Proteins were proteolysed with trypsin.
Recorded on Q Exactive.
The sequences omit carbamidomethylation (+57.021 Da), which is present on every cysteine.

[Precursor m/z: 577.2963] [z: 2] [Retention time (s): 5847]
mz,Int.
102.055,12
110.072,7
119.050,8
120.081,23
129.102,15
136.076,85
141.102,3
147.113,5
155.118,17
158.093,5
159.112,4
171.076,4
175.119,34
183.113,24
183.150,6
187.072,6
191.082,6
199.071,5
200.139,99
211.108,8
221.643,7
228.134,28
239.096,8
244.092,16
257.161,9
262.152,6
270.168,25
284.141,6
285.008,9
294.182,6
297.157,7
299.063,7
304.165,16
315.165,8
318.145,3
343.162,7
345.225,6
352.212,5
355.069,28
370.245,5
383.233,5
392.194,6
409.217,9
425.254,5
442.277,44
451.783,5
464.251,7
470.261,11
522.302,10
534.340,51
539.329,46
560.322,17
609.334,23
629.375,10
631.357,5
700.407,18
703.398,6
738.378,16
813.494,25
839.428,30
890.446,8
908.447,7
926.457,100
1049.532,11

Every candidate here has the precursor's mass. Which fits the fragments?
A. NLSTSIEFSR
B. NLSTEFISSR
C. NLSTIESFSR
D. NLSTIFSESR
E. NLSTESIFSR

E, NLSTESIFSR. Count of matched b and y ions: 8 for A, 8 for B, 8 for C, 7 for D and 10 for E.

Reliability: 0.99
Assigned peaks: immonium E (102.06); immonium F (120.08); y1-NH3 (158.09); y1 (175.12); a2 (200.14); b2-NH3 (211.11); b2 (228.13); y2 (262.15); b3-H2O (297.16); b3 (315.17); y3-NH3 (392.19); y3 (409.22); y4 (522.30); y5 (609.33); y6 (738.38); y7 (839.43); y8-H2O (908.45); y8 (926.46)